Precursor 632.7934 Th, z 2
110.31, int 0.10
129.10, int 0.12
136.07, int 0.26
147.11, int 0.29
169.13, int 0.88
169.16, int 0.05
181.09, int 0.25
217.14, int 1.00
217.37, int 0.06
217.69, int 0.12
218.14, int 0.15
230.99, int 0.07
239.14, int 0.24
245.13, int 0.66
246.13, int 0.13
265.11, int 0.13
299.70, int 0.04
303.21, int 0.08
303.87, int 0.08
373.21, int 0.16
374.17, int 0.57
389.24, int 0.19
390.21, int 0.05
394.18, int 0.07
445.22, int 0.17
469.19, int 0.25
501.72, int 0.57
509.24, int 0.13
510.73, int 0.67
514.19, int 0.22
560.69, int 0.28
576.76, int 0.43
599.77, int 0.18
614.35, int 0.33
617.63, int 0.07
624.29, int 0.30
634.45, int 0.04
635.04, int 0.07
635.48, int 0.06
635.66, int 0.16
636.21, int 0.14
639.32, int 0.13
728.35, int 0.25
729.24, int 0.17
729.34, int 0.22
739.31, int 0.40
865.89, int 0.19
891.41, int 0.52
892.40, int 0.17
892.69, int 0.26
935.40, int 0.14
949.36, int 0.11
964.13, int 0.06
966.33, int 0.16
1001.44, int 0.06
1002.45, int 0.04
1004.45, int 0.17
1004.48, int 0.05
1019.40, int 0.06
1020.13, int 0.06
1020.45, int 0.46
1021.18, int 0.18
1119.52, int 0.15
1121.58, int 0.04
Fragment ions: 147.11 = y(1), 217.14 = a(2), 218.14 = a(2) 13C, 245.13 = b(2), 303.21 = y(3), 374.17 = b(3), 501.72 = y(8)-H2O++, 510.73 = y(8)++, 624.29 = p-NH3++, 728.35 = y(6), 891.41 = y(7), 1002.45 = y(8)-H2O, 1019.40 = b(8), 1020.45 = y(8)
Best match: LMEYC(cam)QHGVK
Match confidence: very strong
PTMs: carbamidomethylation on C5
Molecular formula: C54H85N15O16S2
Monoisotopic mass: 1263.5740 Da
Precursor error: -1.4 ppm
Bonds covered: 6 of 9
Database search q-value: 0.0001
Precursor neutral mass: 1263.572 Da

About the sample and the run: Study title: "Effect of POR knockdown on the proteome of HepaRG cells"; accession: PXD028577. Sample species: Homo sapiens. Recorded for this sample: strain: HepaRG; material: differentiated HepaRG cells. The digest was prepared with trypsin. Tandem mass spectra were obtained on 6550 iFunnel Q-TOF LC/MS.